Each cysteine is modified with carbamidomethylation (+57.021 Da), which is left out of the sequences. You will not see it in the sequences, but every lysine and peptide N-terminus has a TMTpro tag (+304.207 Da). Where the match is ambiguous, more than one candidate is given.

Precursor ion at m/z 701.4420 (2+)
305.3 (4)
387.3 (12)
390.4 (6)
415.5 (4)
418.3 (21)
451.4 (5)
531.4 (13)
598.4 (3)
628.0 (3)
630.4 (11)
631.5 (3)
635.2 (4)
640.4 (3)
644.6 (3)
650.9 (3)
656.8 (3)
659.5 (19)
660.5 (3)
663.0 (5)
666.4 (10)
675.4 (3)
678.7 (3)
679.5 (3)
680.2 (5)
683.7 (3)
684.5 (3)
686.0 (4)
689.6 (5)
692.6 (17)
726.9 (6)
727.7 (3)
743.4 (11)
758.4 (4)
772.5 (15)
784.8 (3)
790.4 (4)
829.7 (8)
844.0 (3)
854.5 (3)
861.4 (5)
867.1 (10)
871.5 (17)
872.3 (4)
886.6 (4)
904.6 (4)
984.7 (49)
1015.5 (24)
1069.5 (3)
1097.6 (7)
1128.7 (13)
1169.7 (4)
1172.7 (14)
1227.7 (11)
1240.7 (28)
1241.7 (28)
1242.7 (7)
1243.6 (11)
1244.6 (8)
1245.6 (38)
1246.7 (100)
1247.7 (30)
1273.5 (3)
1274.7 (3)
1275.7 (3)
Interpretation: LLQLGGELVR
Estimated confidence: 99%
Modifications: only the fixed ones
Molecular formula: C57[13C]7H113N15[15N]2O17
Theoretical neutral mass: 1400.8676 Da
Error: +1.3 ppm
Explained intensity: 39%
Backbone bonds with an ion: 9 of 9
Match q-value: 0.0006
Fragment assignments:
- 984.7: y9
- 1015.5: b7
- 418.3: b1
- 659.5: b3
- 871.5: y8
- 692.6: precursor-18^2
- 772.5: b4
- 531.4: b2
- 1128.7: b8
- 387.3: y3
- 743.4: y7
- 1227.7: b9
- 630.4: y6
- 829.7: b5
- 390.4: a1
- 886.6: b6
- 872.3: y8 M+1
- 660.5: b3 M+1
- 854.5: y8-17

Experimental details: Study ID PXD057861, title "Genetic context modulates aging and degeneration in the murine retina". The biological material was derived from Mus musculus. Conditions of this sample: material: retina; mixed conditions: nine mouse strains at 4, 12 and 18 months, both sexes, plus pooled carrier channel. Peptides were produced with trypsin as the protease. MS2 spectra: CID, acquired on Orbitrap Eclipse. Fragment m/z values are accurate only to about 0.5.